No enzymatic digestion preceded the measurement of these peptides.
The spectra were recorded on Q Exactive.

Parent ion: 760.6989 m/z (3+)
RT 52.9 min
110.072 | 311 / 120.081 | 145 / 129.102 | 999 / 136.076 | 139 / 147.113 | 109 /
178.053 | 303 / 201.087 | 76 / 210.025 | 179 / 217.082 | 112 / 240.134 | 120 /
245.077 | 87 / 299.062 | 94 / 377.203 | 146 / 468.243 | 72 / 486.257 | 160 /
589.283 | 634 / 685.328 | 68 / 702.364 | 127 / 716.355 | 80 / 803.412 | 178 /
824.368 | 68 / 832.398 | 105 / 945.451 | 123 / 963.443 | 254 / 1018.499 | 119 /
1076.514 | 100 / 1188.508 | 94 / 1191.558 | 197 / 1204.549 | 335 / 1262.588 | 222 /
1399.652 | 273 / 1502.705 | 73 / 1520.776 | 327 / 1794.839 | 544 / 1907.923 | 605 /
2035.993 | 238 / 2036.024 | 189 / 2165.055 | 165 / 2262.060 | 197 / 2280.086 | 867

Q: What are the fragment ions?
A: [(129.102, "y1-18"), (2280.086, "p"), (589.283, "y5"), (1907.923, "y16"), (1794.839, "y15"), (110.072, "H immonium"), (1399.652, "y12"), (963.443, "y8"), (1262.588, "y11"), (1191.558, "y10"), (2036.024, "y17"), (803.412, "y7"), (2165.055, "y18"), (486.257, "b4"), (377.203, "y3"), (120.081, "F immonium"), (702.364, "y6"), (1018.499, "b8"), (217.082, "a2"), (147.113, "y1"), (245.077, "b2"), (716.355, "b6-18"), (468.243, "b4-18")]

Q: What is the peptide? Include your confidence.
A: DEKLFTFHADIC[+57.0215]TLPDTEK
Estimated confidence: firm
Other possibilities: none close

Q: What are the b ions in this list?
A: b2, b4 and b8.